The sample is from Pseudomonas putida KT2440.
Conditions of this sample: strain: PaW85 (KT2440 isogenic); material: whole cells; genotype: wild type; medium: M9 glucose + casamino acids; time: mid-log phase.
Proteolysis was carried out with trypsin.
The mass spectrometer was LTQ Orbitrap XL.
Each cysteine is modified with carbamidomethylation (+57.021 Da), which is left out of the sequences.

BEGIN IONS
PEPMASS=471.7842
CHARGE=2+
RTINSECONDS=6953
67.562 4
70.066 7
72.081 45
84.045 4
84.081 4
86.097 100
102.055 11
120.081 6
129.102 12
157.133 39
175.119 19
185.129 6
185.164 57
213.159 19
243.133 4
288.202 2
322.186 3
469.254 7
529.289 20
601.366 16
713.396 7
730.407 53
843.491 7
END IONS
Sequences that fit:
1) VLEEALLR (very strong, 99%)
PTMs: none; Calculated mass: 941.5546 Da; Bonds covered: 5 of 7; Protein's organism: Pseudomonas putida; Stretches of unproven order: E4-L6
Peaks accounted for:
y1 175.119
y2 288.202
y5 601.366
y6 730.407
y7 843.491
b2 213.159
a2 185.164
AL-CO internal 157.133
AL internal 185.129
LE internal 243.133
immonium V 72.081
immonium E-H2O 84.045
immonium L/I 86.097
immonium E 102.055